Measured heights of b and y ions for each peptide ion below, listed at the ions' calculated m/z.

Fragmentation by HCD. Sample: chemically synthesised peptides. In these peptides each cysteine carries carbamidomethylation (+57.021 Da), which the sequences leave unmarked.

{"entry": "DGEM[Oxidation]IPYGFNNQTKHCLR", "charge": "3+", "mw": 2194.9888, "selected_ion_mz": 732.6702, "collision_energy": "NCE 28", "peaks": [[175.119, 2, "y1"], [302.098, 8, "b3"], [448.234, 3, "y3"], [449.134, 22, "b4"], [562.218, 4, "b5"], [585.293, 6, "y4"], [585.793, 1, "y9++"], [659.328, 2, "y10++"], [687.838, 9, "y11++"], [713.388, 1, "y5"], [769.370, 6, "y12++"], [814.435, 2, "y6"], [817.896, 100, "y13++"], [874.438, 8, "y14++"], [942.494, 1, "y7"], [947.956, 2, "y15++"], [1056.537, 1, "y8"], [1170.580, 2, "y9"]]}

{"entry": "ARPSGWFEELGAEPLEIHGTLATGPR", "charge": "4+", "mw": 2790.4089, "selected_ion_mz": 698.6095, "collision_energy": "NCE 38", "peaks": [[175.119, 14, "y1"], [228.146, 14, "b2"], [272.172, 4, "y2"], [328.169, 3, "b6++"], [329.193, 10, "y3"], [401.703, 7, "b7++"], [430.241, 11, "y4"], [455.249, 26, "y9++"], [466.225, 12, "b8++"], [469.252, 14, "b5"], [501.278, 12, "y5"], [511.791, 6, "y10++"], [530.746, 9, "b9++"], [576.312, 11, "y11++"], [614.362, 11, "y6"], [632.854, 5, "y12++"], [655.331, 54, "b6"], [681.380, 52, "y13++"], [715.410, 13, "y7"], [745.902, 3, "y14++"], [772.431, 96, "y8"], [781.420, 3, "y15++"], [802.399, 37, "b7"], [809.931, 13, "y16++"], [866.473, 3, "y17++"], [909.490, 100, "y9"], [931.442, 40, "b8"], [1022.574, 39, "y10"], [1060.485, 50, "b9"], [1151.617, 18, "y11"], [1230.590, 3, "b11"], [1264.701, 7, "y12"], [1361.754, 19, "y13"]]}

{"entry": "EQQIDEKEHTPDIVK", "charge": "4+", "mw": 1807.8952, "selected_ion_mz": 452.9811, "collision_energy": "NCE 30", "peaks": [[147.113, 66, "y1"], [246.181, 23, "y2"], [258.108, 10, "b2"], [286.176, 66, "y5++"], [336.700, 11, "y6++"], [359.265, 30, "y3"], [386.167, 3, "b3"], [399.215, 21, "y10+++"], [436.211, 13, "b7++"], [437.558, 23, "y11+++"], [474.292, 20, "y4"], [475.252, 15, "y12+++"], [533.798, 18, "y9++"], [571.345, 100, "y5"], [598.320, 22, "y10++"], [655.833, 62, "y11++"], [672.393, 14, "y6"], [725.826, 3, "b12++"], [809.452, 7, "y7"]]}

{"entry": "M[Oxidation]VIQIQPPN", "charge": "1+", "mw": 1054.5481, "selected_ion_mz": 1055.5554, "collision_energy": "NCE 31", "peaks": [[230.114, 34, "y2"], [247.111, 20, "b2"], [327.166, 100, "y3"], [360.195, 34, "b3"], [488.254, 29, "b4"], [601.338, 15, "b5"], [729.396, 3, "b6"]]}

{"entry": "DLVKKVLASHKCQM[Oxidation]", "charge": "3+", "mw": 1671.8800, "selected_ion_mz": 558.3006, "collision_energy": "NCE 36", "peaks": [[166.053, 55, "y1"], [229.118, 100, "b2"], [294.112, 6, "y2"], [328.187, 10, "b3"], [342.226, 1, "b6++"], [360.152, 21, "y5++"], [398.768, 3, "b7++"], [403.668, 14, "y6++"], [439.186, 10, "y7++"], [454.142, 11, "y3"], [495.728, 8, "y8++"], [545.263, 11, "y9++"], [546.332, 5, "b10++"], [582.237, 22, "y4"], [584.377, 7, "b5"], [609.310, 30, "y10++"], [673.358, 33, "y11++"], [683.445, 8, "b6"], [690.395, 5, "b12++"], [719.296, 12, "y5"], [722.892, 16, "y12++"], [754.424, 6, "b13++"], [796.529, 2, "b7"], [806.328, 15, "y6"], [867.566, 2, "b8"], [877.365, 13, "y7"], [954.598, 1, "b9"], [990.450, 7, "y8"], [1089.518, 5, "y9"]]}

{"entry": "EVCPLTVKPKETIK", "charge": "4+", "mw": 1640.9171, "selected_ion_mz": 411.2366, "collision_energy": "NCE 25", "peaks": [[147.113, 7, "y1"], [229.118, 2, "b2"], [348.553, 3, "y9+++"], [358.221, 5, "y6++"], [361.245, 2, "y3"], [386.248, 1, "y10+++"], [389.149, 2, "b3"], [418.599, 100, "y11+++"], [422.269, 7, "y7++"], [471.803, 6, "y8++"], [471.943, 51, "y12+++"], [490.287, 2, "y4"], [522.327, 40, "y9++"], [578.869, 18, "y10++"], [618.382, 2, "y5"], [627.395, 9, "y11++"], [715.435, 11, "y6"], [843.530, 2, "y7"]]}

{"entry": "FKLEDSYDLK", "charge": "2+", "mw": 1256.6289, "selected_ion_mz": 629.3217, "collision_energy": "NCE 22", "peaks": [[147.113, 10, "y1"], [260.197, 68, "y2"], [276.171, 71, "b2"], [375.224, 3, "y3"], [389.255, 16, "b3"], [518.297, 7, "b4"], [538.287, 2, "y4"], [555.787, 30, "y9++"], [625.319, 21, "y5"], [633.324, 14, "b5"], [720.356, 1, "b6"], [740.346, 13, "y6"], [869.389, 30, "y7"], [883.420, 1, "b7"], [982.473, 100, "y8"], [998.447, 45, "b8"], [1111.531, 8, "b9"]]}